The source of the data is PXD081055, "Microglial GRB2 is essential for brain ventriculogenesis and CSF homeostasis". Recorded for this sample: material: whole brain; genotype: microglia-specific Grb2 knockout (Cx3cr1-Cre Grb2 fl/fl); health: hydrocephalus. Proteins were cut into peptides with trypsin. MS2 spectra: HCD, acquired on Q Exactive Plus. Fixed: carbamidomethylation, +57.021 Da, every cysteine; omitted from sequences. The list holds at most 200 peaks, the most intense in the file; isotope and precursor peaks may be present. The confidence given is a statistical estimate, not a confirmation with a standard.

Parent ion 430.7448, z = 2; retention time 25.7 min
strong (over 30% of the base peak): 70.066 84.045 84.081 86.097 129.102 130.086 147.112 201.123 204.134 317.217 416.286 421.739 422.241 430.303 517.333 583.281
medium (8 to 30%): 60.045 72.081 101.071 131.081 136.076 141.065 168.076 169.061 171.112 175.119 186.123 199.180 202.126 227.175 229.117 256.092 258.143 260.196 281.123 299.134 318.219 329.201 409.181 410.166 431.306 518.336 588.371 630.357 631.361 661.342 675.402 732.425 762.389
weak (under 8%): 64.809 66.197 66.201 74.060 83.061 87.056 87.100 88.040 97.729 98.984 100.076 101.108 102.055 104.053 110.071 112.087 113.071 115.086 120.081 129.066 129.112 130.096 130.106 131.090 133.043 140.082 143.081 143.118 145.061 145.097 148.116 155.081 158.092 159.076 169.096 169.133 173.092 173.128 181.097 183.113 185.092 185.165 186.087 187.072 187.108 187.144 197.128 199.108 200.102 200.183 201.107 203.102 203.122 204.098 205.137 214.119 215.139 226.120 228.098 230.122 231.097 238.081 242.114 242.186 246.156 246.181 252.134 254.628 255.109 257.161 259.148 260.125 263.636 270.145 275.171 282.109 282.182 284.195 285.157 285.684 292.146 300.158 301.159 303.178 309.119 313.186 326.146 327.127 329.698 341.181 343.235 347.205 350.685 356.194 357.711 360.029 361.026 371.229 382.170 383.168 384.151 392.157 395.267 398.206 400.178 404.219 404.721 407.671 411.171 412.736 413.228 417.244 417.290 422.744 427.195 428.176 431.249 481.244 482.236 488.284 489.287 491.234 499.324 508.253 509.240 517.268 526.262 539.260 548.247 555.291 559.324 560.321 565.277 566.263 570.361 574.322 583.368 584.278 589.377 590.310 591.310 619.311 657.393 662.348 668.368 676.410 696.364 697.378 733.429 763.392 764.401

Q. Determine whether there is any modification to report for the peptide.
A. No reportable modification.

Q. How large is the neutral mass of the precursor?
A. 859.475 Da = 2 × (m/z − 1.00728).

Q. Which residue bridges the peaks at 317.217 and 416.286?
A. They sit 99.069 apart, and that matches valine (V) (residue mass 99.068).

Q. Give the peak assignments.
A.
y_1 147.11
y_2 260.20
y_3 317.22
y_4 416.29
y_5 517.33
y_6 588.37
y_7 675.40
y_8 732.43
b_2 186.09
y_1-H2O 129.10
y_1-NH3 130.09
y_2-H2O 242.19
y_5-H2O 499.32
y_6-H2O 570.36
y_6-H2O²⁺ 285.68
y_7-H2O 657.39
y_7-H2O²⁺ 329.20
y_8-H2O²⁺ 357.71
b_2-H2O 168.08
b_2-NH3 169.06
b_3-H2O 255.11
b_3-NH3 256.09
b_4-H2O 326.15
b_4-NH3 327.13
b_5-H2O 427.20
b_5-NH3 428.18
b_6-H2O 526.26
b_7-H2O 583.28
b_8-H2O 696.36
a_1 101.07
a_2 158.09
p-H2O²⁺ 421.74
internal SA-CO 131.08
internal SA-H2O 141.07
internal GL-CO 143.12
internal GS 145.06
internal AT-CO 145.10
internal AT-H2O 155.08
internal SA 159.08
internal GL 171.11
internal AT 173.09
internal TV-CO 173.13
internal TV-H2O 183.11
internal TV 201.12
internal SAT-H2O 242.11
internal TVG 258.14
internal SAT 260.13
internal TVGL 371.23
S immonium 60.05
V immonium 72.08
T immonium 74.06
Q-NH3 immonium 84.05
K-NH3 immonium 84.08
L/I immonium 86.10
K immonium 101.11
L/I immonium 13C 87.10
y_1 13C 148.12
internal TV 13C 202.13
internal TVG 13C 259.15
y_3 13C 318.22
y_4 13C 417.29
p-H2O²⁺ 13C 422.24
p-H2O²⁺ 13C2 422.74
y_5 13C 518.34
y_6 13C 589.38
y_7 13C 676.41
y_8 13C 733.43

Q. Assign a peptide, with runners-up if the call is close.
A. QGSATVGLK
Match probability: 0.99